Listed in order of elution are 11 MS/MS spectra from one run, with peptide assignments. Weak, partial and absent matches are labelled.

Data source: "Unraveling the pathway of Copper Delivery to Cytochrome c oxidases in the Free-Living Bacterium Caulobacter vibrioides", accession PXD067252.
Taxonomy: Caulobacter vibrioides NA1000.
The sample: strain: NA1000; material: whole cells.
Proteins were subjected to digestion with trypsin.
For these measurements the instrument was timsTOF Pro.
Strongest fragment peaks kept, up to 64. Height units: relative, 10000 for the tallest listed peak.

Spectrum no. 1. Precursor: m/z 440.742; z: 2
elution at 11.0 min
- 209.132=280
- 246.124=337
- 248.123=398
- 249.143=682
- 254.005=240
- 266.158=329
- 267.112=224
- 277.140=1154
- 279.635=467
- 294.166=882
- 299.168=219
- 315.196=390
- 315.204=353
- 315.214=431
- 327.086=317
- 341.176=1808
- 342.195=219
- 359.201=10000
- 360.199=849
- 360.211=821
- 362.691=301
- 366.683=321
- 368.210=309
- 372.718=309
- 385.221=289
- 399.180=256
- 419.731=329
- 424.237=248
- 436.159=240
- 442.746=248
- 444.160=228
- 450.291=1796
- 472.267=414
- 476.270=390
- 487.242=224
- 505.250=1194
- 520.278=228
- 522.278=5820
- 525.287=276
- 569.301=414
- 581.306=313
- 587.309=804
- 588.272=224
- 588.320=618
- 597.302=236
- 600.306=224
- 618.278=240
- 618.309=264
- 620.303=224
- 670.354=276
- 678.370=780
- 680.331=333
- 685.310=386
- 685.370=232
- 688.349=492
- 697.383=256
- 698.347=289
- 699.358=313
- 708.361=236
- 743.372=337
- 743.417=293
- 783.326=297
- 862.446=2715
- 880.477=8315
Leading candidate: unassigned
Neutral mass: 879.469 Da

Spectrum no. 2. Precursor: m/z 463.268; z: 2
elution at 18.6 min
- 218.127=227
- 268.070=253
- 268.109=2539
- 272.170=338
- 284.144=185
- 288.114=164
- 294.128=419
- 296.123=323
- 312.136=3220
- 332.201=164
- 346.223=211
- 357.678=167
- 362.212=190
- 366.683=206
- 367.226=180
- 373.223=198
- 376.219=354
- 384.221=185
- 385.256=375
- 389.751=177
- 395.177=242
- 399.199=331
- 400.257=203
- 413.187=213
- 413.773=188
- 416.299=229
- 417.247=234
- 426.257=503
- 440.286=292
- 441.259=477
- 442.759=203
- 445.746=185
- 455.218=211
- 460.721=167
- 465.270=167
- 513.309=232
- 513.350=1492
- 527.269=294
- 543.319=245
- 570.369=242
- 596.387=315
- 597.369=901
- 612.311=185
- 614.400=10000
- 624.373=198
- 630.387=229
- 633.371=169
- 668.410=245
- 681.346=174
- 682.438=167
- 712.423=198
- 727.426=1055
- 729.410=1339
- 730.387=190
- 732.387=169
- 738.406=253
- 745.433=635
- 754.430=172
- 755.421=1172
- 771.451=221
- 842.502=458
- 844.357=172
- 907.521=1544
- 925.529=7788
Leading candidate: no confident match
Neutral mass: 924.521 Da

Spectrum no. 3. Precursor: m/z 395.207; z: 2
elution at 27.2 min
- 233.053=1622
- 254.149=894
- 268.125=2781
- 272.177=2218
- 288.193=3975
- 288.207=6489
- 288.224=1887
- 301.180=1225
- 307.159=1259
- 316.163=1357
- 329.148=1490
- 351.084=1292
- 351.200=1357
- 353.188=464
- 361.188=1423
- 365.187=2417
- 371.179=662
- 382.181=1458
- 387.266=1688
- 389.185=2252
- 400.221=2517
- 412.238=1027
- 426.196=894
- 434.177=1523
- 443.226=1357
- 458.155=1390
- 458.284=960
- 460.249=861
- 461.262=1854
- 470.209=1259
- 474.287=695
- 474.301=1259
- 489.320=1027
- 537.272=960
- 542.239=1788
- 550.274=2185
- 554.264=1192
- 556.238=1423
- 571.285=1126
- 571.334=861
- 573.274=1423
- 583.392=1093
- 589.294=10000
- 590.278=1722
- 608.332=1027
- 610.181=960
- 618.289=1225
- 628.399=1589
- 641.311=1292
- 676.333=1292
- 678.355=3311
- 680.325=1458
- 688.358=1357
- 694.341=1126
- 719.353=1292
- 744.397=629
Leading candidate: ISEDGLR (prob. 0.75)
Neutral mass: 788.399 Da
What each peak is: {"y2": 288.207, "y4-NH3": 443.226, "y4": 460.249, "y5-H2O": 571.285, "y5": 589.294, "y6": 676.333}

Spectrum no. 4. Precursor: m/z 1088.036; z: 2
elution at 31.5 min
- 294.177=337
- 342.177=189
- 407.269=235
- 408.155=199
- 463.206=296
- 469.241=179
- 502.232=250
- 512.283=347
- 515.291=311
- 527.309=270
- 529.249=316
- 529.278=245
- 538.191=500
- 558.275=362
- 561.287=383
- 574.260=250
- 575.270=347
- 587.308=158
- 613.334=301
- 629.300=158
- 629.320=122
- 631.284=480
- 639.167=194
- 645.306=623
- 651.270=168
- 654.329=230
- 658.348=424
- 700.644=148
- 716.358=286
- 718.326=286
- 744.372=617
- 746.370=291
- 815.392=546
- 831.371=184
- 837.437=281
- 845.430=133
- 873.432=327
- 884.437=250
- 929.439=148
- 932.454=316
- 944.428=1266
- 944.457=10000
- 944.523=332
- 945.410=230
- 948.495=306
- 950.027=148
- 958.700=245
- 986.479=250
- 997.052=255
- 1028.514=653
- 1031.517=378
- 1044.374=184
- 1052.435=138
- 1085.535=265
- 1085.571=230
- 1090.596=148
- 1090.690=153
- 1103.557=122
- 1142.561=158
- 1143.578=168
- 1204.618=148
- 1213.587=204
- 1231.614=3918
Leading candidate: unknown
Neutral mass: 2174.057 Da

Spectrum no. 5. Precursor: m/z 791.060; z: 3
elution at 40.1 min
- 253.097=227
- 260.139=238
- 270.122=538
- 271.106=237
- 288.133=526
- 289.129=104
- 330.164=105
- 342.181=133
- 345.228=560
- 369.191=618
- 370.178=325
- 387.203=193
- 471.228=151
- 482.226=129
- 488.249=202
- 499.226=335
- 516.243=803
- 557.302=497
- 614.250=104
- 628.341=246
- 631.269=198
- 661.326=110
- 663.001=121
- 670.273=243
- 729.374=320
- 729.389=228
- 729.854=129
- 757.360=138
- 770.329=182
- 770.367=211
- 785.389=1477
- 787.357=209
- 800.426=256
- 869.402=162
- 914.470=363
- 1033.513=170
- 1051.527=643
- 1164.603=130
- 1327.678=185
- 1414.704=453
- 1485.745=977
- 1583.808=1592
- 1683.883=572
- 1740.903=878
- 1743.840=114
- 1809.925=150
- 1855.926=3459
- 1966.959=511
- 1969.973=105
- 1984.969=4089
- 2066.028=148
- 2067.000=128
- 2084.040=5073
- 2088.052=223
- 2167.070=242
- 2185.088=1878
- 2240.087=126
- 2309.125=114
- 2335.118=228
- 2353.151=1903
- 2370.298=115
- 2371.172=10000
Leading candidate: not identified
Neutral mass: 2370.158 Da
Part of the spectrum fits: WTVENGVVASYIHNATAPDLGR, 3+, precursor 790.73. Ions: b2 288.133, y3 345.228, b3 387.203, b4 516.243, y5 557.302, y6 628.341, y7 729.389, y8 800.426, y9 914.470, y10 1051.527, y12 1327.678, y13 1414.704, y14 1485.745, y16 1683.883, y17 1740.903

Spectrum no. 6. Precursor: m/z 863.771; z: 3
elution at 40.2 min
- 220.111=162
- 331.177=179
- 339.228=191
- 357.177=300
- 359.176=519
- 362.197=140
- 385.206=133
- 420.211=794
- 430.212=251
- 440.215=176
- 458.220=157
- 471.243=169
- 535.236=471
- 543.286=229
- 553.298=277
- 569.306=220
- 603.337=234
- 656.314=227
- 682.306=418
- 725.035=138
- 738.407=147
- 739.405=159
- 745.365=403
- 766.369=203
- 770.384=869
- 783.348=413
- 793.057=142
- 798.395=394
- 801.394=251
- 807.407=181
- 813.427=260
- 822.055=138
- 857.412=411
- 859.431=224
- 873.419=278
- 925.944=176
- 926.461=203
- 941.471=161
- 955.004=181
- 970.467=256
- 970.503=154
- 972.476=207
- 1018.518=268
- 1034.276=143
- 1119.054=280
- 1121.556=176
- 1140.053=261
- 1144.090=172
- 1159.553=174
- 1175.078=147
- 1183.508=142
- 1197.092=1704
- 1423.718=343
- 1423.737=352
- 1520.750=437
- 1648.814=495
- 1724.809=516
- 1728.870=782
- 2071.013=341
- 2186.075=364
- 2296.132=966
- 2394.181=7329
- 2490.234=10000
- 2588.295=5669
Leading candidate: VPPGGFIAMAQPLKDGQVTFDDGTK (prob. 0.90)
Organism: Caulobacter vibrioides
Neutral mass: 2588.291 Da
What each peak is: {"y4": 420.211, "y5": 535.236, "int. PPGGFI": 569.306, "y6": 682.306, "b8": 739.405, "y7": 783.348, "y23³⁺": 798.395, "y17²⁺": 925.944, "y22-NH3²⁺": 1140.053, "y23²⁺": 1197.092, "y13": 1423.718, "y14": 1520.750, "y15": 1648.814, "y22": 2296.132, "y24": 2490.234}

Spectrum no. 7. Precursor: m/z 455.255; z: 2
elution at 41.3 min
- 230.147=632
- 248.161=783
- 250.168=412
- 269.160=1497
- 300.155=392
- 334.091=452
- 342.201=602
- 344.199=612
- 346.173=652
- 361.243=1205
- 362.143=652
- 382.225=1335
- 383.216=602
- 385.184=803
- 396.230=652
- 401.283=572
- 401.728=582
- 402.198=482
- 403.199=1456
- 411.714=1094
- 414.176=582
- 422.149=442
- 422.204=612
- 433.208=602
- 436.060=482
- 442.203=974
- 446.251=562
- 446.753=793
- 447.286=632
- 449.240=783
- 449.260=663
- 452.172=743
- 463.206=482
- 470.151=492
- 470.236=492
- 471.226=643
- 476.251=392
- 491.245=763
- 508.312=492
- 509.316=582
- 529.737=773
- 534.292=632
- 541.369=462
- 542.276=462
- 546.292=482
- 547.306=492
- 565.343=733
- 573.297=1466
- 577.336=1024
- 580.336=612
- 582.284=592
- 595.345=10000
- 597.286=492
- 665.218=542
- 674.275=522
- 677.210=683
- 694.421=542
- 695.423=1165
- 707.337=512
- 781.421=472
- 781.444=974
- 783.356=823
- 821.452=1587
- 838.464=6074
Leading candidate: unidentified
Neutral mass: 908.495 Da

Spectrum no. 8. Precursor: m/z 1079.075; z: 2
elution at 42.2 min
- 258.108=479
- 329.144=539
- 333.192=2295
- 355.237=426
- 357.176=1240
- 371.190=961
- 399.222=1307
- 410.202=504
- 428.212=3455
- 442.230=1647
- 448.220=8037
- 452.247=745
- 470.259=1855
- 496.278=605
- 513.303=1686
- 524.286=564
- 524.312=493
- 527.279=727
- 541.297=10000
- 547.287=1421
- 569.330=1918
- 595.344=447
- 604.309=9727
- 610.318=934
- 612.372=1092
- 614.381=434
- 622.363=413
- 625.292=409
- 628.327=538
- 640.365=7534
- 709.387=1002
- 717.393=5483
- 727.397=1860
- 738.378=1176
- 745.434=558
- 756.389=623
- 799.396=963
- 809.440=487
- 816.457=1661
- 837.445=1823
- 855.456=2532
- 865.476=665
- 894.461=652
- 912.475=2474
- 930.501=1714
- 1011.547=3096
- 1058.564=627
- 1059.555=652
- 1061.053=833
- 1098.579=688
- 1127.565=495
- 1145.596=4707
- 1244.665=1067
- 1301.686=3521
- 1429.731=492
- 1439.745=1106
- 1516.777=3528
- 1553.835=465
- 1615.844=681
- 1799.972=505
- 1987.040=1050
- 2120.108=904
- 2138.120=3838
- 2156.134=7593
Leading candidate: unknown
Neutral mass: 2156.135 Da
Part of the spectrum fits: AVADALVSQGVSQNVLGVDWK, 2+, precursor 1078.57. Ions: y2 333.192, b4 357.176, b5 428.212, y3 448.220, b6 541.297, y4 547.287, y5 604.309, b7 640.365, y6 717.393, b8 727.397, y7 816.457, b9 855.456, b10 912.475, y8 930.501, b11 1011.547, y9 1058.564, b12 1098.579, y10 1145.596, y11 1244.665, y12 1301.686, b15 1439.745, y14 1516.777, y15 1615.844, y17 1799.972

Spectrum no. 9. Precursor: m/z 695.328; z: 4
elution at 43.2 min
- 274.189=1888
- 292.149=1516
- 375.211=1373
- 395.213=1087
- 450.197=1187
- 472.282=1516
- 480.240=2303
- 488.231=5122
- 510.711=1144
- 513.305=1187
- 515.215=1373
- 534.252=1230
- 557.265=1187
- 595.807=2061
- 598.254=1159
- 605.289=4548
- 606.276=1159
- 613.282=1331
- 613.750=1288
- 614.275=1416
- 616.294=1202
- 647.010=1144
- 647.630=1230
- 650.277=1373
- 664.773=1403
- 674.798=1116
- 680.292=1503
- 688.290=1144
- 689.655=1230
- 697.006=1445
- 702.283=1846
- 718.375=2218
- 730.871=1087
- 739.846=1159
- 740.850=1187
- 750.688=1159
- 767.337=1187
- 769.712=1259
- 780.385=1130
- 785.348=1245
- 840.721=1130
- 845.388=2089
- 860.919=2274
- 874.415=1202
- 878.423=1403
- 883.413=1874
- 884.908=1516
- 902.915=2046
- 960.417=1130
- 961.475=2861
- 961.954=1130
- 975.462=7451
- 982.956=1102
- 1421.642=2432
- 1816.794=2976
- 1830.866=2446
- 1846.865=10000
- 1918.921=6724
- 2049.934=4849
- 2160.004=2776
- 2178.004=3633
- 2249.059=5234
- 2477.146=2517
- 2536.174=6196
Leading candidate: MLGPMAQMAGALEHHDLPC[Carbamidomethyl]IDSEVR (prob. 0.90)
Organism: Caulobacter vibrioides
Neutral mass: 2777.283 Da
What each peak is: {"y2": 274.189, "y8²⁺": 488.231, "y5": 605.289, "int. PC[Carbamidomethyl]IDSE": 702.283, "y6": 718.375, "y23³⁺": 845.388, "y8": 975.462, "b14-NH3": 1421.642, "y16-NH3": 1830.866, "y17": 1918.921, "y18": 2049.934, "y19-H2O": 2160.004, "y19": 2178.004, "y20": 2249.059, "y22": 2477.146}

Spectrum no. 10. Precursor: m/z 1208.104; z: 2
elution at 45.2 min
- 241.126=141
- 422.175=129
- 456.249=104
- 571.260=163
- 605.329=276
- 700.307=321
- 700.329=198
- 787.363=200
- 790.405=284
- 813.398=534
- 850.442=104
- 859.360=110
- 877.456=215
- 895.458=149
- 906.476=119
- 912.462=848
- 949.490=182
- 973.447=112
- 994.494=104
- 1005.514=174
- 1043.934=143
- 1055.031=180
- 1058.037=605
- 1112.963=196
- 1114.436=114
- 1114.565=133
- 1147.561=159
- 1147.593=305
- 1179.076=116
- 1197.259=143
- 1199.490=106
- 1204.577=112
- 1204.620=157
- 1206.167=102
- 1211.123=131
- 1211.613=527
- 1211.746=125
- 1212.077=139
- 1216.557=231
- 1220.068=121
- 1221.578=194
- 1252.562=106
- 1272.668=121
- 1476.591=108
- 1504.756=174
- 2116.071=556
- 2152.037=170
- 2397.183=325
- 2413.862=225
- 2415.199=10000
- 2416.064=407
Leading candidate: SPLSADELVAEVGAAQSWGEATVK (prob. 0.90)
Organism: Caulobacter vibrioides
Neutral mass: 2414.193 Da
What each peak is: {"b5": 456.249, "b7": 700.307, "y7": 790.405, "b8": 813.398, "y8": 877.456, "b9": 912.462, "y9": 1005.514, "y11": 1147.561, "y12": 1204.577, "b12": 1211.613, "b22-H2O": 2152.037, "precursor": 2415.199}

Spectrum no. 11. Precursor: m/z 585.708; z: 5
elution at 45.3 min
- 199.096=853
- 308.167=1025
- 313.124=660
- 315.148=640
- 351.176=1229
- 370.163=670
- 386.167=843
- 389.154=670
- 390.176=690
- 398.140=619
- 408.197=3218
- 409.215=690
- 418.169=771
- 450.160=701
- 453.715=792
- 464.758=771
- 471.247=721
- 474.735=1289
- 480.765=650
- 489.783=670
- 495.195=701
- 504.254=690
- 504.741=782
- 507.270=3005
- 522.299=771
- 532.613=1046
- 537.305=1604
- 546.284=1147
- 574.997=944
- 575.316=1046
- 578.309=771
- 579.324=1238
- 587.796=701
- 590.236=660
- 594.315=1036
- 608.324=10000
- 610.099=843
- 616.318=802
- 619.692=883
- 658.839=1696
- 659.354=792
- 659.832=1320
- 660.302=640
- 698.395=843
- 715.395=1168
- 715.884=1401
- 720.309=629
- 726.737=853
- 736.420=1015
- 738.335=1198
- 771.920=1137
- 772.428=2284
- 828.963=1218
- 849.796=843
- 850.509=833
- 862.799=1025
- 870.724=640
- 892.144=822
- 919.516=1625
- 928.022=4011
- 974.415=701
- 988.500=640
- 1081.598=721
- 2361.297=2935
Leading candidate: FSSGWGAAAHVPTILIENHSLKPHAQR (prob. 0.90)
Organism: Caulobacter vibrioides
Neutral mass: 2923.504 Da
What each peak is: {"int. AAAH": 351.176, "int. SSGW": 418.169, "y9²⁺": 537.305, "y10²⁺": 594.315, "y5": 608.324, "y11²⁺": 658.839, "y12²⁺": 715.395, "y6": 736.420, "y13²⁺": 771.920, "y8-NH3": 919.516}